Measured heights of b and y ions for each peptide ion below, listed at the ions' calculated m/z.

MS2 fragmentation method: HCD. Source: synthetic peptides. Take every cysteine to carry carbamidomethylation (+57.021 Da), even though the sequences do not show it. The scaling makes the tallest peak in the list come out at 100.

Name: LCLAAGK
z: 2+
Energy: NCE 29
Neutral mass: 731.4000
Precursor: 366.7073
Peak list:
- 619.323,96 = y(6)
- 459.293,100 = y(5)
- 387.206,4 = b(3)
- 346.208,46 = y(4)
- 310.165,12 = y(6)^2
- 275.171,38 = y(3)
- 274.122,38 = b(2)
- 204.134,32 = y(2)
- 147.113,18 = y(1)

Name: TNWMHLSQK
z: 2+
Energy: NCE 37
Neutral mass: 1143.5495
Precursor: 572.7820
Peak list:
- 1043.509,4 = y(8)
- 929.466,36 = y(7)
- 870.393,4 = b(7)
- 783.361,12 = b(6)
- 743.387,48 = y(6)
- 670.277,12 = b(5)
- 612.346,67 = y(5)
- 533.218,2 = b(4)
- 522.258,5 = y(8)^2
- 475.287,40 = y(4)
- 465.237,9 = y(7)^2
- 402.177,31 = b(3)
- 372.197,3 = y(6)^2
- 362.203,64 = y(3)
- 306.677,5 = y(5)^2
- 275.171,8 = y(2)
- 216.098,100 = b(2)
- 147.113,38 = y(1)

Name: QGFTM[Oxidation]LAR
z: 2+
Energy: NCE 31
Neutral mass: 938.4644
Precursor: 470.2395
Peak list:
- 811.413,29 = y(7)
- 754.392,37 = y(6)
- 607.323,64 = y(5)
- 506.276,67 = y(4)
- 377.699,6 = y(6)^2
- 359.240,100 = y(3)
- 333.156,8 = b(3)
- 304.165,58 = y(5)^2
- 253.641,5 = y(4)^2
- 246.156,77 = y(2)
- 186.087,17 = b(2)
- 175.119,86 = y(1)